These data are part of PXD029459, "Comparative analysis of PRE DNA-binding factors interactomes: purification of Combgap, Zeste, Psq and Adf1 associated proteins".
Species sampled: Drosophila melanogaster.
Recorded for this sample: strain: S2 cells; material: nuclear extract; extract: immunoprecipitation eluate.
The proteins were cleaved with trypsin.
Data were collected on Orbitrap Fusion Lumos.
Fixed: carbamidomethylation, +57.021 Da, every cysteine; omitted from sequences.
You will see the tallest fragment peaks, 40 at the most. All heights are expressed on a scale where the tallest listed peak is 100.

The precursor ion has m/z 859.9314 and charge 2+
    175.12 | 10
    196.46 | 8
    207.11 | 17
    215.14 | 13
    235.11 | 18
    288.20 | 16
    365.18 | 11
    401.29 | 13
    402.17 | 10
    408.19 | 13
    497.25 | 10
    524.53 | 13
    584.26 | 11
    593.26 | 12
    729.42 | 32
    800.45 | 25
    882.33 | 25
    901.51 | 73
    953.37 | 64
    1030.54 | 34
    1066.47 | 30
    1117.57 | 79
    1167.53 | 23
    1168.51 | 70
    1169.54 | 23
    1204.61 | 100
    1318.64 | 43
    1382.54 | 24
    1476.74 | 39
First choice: ELGTNSSETANDVILR
Confidence: secure
Mods: none
Molecular formula: C70H119N21O29
Matched intensity: 57%
Bonds covered: 11 of 15
Observed mass: 1717.848 Da
Annotated peaks: 175.12 [y1], 215.14 [a2], 288.20 [y2], 401.29 [y3], 584.26 [b6-H2O], 729.42 [y6], 800.45 [y7], 901.51 [y8], 1030.54 [y9], 1117.57 [y10], 1204.61 [y11], 1318.64 [y12], 1476.74 [y14]